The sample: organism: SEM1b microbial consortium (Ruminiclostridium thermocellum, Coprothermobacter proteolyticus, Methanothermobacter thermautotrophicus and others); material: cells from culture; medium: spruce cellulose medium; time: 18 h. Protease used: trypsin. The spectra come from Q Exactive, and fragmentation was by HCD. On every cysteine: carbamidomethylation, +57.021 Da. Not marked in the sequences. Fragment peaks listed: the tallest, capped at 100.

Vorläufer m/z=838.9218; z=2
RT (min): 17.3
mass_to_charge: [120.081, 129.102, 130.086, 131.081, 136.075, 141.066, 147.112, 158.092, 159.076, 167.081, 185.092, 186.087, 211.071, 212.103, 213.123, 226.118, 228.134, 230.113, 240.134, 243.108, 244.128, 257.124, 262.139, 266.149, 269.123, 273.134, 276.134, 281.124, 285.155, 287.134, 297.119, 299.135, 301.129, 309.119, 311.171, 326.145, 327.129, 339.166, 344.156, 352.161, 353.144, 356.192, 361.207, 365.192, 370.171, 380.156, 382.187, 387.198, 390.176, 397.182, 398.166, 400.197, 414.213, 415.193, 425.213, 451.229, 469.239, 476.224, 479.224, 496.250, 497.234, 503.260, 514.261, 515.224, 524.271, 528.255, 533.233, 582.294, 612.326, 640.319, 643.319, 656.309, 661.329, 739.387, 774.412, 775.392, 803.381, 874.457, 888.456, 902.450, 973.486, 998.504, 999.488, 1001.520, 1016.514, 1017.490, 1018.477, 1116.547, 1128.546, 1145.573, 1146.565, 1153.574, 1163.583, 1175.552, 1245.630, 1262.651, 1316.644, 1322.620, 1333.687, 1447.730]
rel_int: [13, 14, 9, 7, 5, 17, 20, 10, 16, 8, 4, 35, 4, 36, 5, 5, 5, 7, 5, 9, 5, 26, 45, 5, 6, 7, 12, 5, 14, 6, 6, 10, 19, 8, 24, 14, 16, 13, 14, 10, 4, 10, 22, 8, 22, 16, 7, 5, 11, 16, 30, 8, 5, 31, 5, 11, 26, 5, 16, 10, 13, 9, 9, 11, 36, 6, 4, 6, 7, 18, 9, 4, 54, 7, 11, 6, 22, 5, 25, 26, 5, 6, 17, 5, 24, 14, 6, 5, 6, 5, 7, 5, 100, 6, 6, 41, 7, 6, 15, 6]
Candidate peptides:
1) GTANAVFQNIHYVDK (confident)
Molecular formula: C75H113N21O23
Calculated mass: 1675.8318 Da
Error: -1.7 ppm
Backbone bonds with an ion: 13 of 14
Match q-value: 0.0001
From protein: Glucose-1-phosphate adenylyltransferase (glgC, A3DK82)
Protein's organism: Acetivibrio thermocellus
Fragment assignments:
120.08 Imm-F
129.10 y1-H2O
130.09 y1-NH3
131.08 a2
136.08 Imm-Y
141.07 b2-H2O
147.11 y1
158.09 internal AN-CO
159.08 b2
186.09 internal AN
212.10 b3-H2O
228.13 internal NI
230.11 b3
243.11 internal QN
244.13 y2-H2O
257.12 internal ANA
262.14 y2
269.12 internal TAN-H2O
273.13 internal HY-CO
276.13 internal FQ
285.16 internal NAV
287.13 internal TAN
301.13 internal HY
326.15 b4-H2O
327.13 b4-NH3
344.16 b4
356.19 internal QNI
361.21 y3
365.19 internal NIH
387.20 a5
390.18 internal FQN
397.18 b5-H2O
398.17 b5-NH3
400.20 internal HYV
414.21 internal IHY
415.19 b5
496.25 b6-H2O
497.23 b6-NH3
503.26 internal FQNI
514.26 b6
515.22 internal HYVD
524.27 y4
528.26 internal NIHY
582.29 y9^2
643.32 b7-H2O
661.33 b7
774.41 y6
888.46 y7
998.50 b10-H2O
999.49 b10-NH3
1016.51 b10
1145.57 y9-H2O
1146.57 y9-NH3
1153.57 b11
1163.58 y9
1245.63 y10-NH3
1262.65 y10
1316.64 b12
1333.69 y11
1447.73 y12